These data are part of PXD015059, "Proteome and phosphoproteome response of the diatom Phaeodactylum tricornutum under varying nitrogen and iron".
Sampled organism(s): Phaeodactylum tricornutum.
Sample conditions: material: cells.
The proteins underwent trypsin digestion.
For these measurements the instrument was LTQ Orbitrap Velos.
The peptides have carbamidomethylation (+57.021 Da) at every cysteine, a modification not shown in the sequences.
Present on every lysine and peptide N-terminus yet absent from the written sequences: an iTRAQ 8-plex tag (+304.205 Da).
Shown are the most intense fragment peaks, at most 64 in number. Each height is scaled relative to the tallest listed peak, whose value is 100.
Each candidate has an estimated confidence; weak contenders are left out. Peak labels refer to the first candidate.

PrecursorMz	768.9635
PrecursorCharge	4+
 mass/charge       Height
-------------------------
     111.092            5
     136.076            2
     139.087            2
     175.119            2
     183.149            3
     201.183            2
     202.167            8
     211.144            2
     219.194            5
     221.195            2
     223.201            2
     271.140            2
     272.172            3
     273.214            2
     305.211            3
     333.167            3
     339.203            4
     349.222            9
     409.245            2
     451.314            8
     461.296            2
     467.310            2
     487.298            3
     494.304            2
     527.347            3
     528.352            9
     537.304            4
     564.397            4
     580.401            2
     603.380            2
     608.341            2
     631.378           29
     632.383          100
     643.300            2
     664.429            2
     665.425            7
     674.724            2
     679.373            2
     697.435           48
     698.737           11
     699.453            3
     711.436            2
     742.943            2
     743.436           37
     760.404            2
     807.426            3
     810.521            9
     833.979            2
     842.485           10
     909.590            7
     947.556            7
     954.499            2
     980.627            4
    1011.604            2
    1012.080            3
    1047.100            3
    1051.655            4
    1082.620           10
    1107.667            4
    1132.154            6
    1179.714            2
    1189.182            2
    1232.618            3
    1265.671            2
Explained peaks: 175.119 y1 +R; 487.298 y5; 697.435 y7 +PL; 349.222 y7^2+; 810.521 y8 +I; 909.590 y9 +V; 980.627 y10 +A; 1051.655 y11 +A; 1179.714 y12 +Q; 461.296 b2 +GV; 603.380 b4 +AA; 807.426 b6 +M[+15.9949]G; 954.499 b7 +F; 743.436 b9^2+ +VK; 842.485 b11^2+ +PT; 947.556 b13^2+ +PI; 1011.604 b14^2+ +Q; 1047.100 b15^2+ +A; 1082.620 b16^2+ +A; 1132.154 b17^2+ +V; 833.979 b11-NH3^2+; 271.140 internal-QAA; 339.203 internal-PIQ; 409.245 internal-PTPI; 537.304 internal-PTPIQ; 608.341 internal-PTPIQA; 305.211 whole tag
Peptide: GVAAM[+15.9949]GFVKPTPIQAAVIPLALAGR
Reliability: 0.99
Close rivals: nothing close
PTMs: oxidation on M5
Molecular formula: C127[13C]14H238N36[15N]2O35S
Theoretical neutral mass: 3071.8143 Da
Mass error: +3.4 ppm
Intensity explained: 43%
Bonds covered: 14 of 24
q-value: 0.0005
Protein: RNA helicase (PTTT1_LOCUS40798, A0A8J9STH1)
Location: 13-37